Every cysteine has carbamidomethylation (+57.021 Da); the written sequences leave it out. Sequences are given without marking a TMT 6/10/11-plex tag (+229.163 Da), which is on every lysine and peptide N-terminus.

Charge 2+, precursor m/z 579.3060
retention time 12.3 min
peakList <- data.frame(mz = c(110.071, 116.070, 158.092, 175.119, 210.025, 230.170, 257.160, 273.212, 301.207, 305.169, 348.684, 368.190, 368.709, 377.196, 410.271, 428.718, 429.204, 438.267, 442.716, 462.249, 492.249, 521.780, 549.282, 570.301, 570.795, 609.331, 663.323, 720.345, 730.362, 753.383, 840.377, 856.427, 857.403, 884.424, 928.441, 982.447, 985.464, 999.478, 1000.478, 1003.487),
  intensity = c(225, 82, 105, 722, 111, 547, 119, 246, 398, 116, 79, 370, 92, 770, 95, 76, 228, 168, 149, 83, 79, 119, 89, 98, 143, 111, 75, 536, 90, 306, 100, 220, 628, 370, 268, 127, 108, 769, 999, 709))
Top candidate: AHGNSGMVR
Probability: 0.99
Close rivals: none found
Mods: only the fixed ones | Elemental formula: C44[13C]4H81N16[15N]O14S | Mass error: +0.0 ppm | Matched intensity: 67% | Cleavages seen: 8 of 8 | Measured neutral mass: 1156.597 Da
Matched peaks:
m/z 110.071: immonium H
m/z 158.092: y(1)-NH3
m/z 175.119: y(1)
m/z 230.170: intact tag
m/z 257.160: y(2)-NH3
m/z 273.212: a(1)
m/z 301.207: b(1)
m/z 305.169: b(4)++
m/z 348.684: b(5)++
m/z 368.190: b(6)-H2O++
m/z 377.196: b(6)++
m/z 410.271: a(2)
m/z 429.204: y(8)++
m/z 438.267: b(2)
m/z 442.716: b(7)++
m/z 462.249: y(4)
m/z 492.249: b(8)++
m/z 549.282: y(5)
m/z 570.301: parent-H2O++
m/z 570.795: parent-NH3++
m/z 609.331: b(4)
m/z 663.323: y(6)
m/z 720.345: y(7)
m/z 753.383: b(6)
m/z 840.377: y(8)-NH3
m/z 856.427: a(7)
m/z 857.403: y(8)
m/z 884.424: b(7)

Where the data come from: organism=Mus musculus. Sample details: strain: C57BL/6N; sex: male and female mixed in TMT set. Proteolysis was carried out with trypsin. Instrument used: Orbitrap Exploris 240. Fragmentation used: HCD.